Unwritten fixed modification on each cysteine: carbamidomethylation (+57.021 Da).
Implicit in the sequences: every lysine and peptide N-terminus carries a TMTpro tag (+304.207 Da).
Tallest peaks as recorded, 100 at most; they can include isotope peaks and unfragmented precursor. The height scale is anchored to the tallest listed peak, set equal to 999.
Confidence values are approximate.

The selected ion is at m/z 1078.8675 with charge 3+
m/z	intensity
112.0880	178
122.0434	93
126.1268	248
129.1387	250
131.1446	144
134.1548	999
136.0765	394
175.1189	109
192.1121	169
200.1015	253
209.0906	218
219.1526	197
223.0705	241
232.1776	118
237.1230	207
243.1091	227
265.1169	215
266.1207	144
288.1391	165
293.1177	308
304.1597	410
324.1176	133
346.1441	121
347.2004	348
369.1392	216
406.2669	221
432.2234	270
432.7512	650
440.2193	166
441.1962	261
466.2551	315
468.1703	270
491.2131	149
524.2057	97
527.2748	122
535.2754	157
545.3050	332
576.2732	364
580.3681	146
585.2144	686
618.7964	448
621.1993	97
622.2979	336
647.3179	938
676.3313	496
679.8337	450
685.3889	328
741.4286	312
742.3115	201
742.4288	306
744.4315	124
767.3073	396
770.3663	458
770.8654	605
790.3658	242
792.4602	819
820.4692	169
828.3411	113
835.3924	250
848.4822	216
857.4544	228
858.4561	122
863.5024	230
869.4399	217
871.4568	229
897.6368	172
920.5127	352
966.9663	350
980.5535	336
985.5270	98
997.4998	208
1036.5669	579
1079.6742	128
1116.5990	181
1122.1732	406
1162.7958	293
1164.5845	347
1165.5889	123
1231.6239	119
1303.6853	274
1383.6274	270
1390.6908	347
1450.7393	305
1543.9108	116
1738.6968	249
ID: TVGMVAGDEETYEVFADLFDPVIQER, good, 90%
Elemental formula: C138[13C]7H221N31[15N]2O48S
Calculated monoisotopic mass: 3233.5763 Da
Error: +1.3 ppm
Matched intensity: 26%
Backbone bonds with an ion: 12 of 25
Protein match: Creatine kinase U-type, mitochondrial (CKMT1A, P12532)
Protein positions: 104-129
Taxon: Homo sapiens
Marked peaks: [(112.0880, "immonium R-NH3"), (126.1268, "tag reporter"), (129.1387, "tag reporter"), (131.1446, "tag reporter"), (134.1548, "tag reporter"), (136.0765, "immonium Y"), (175.1189, "y1"), (304.1597, "y2"), (406.2669, "b1"), (432.2234, "y3"), (545.3050, "y4"), (741.4286, "y6"), (792.4602, "b5"), (863.5024, "b6"), (920.5127, "b7"), (985.5270, "y8-H2O"), (1116.5990, "y9"), (1164.5845, "b9"), (1165.5889, "b9+i"), (1231.6239, "y10")]

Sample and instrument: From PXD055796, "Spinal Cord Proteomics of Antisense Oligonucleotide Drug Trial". The sample was sourced from Homo sapiens. The sample: run type: fraction series; material: spinal cord tissue; extract: high-pH reversed-phase peptide fraction; fraction: 62. The protease here was trypsin. Mass spectrometer Orbitrap Astral, fragmentation HCD.